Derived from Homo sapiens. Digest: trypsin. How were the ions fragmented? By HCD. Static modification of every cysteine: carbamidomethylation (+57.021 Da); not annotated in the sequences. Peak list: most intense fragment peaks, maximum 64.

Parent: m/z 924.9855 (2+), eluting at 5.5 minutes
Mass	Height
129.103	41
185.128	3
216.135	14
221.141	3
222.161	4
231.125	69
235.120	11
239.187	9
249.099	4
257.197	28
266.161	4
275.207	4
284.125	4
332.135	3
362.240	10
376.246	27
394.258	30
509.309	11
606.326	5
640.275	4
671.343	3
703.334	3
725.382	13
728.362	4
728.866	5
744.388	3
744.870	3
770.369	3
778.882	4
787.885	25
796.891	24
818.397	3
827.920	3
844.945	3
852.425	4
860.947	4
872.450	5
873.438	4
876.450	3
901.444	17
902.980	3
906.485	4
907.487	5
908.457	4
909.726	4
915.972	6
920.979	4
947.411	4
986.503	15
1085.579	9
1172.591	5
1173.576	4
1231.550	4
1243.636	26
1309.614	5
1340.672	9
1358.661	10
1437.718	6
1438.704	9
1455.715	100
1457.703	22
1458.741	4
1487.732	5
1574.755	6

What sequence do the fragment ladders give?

For precursor m/z 924.9855 and charge 2+: neutral mass 1847.956 Da.

Reading the y ions from the C-terminus, with water plus a proton (19.018) as the start:
y2 275.207: +256.189 = a gap consistent with K + K
y3 362.240: +87.033 = S
y4 509.309: +147.069 = F
y6 725.382: +216.073 = a gap that could be D + T, or E + S
y7 872.450: +147.068 = F
y8 986.503: +114.053 = N
y9 1085.579: +99.076 = V
y10 1172.591: +87.012 = S
y11 1243.636: +71.045 = A
y12 1358.661: +115.025 = D
y13 1455.715: +97.054 = P
Gap from the last y ion to MH+: 393.25 = residues left unassigned

b ladder, starting at 1.007 for a proton, read from the N-terminus:
b2 257.197: +256.190 = a gap consistent with K + K
b3 394.258: +137.061 = H
b? 1340.672: +946.414 = residues left unassigned
b? 1487.732: +147.060 = F
b? 1574.755: +87.023 = S
Subtracting water and the last b ion from MH+: 256.20 = a gap consistent with K + K

Together the steps give <gap 256.190>HPDASVNF<gap 216.073>FS<gap 256.189>, with each open stretch written as its mass.

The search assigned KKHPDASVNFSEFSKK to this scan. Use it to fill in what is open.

- KK: calculated 256.190, observed 256.190
- SE: calculated 216.075, observed 216.073
- KK: calculated 256.190, observed 256.189
Calculated mass 1847.953 Da; observed 1847.956 Da.

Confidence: very strong, 99%
Ions assigned:
y1-H2O	129.103
internal-SK	216.135
internal-HP	235.120
b2-H2O	239.187
b2	257.197
internal-KH	266.161
y2	275.207
internal-PDA	284.125
y3	362.240
b3-H2O	376.246
b3	394.258
y4	509.309
y6	725.382
y13++	728.362
y13++ 13C	728.866
b14-H2O++	778.882
b14++	787.885
y14++	796.891
y15-NH3++	852.425
y15++	860.947
y7	872.450
precursor-H2O++	915.972
y8	986.503
y9	1085.579
y10	1172.591
y11	1243.636
b12	1340.672
y12	1358.661
y13-H2O	1437.718
y13-NH3	1438.704
y13	1455.715
b13	1487.732
b14	1574.755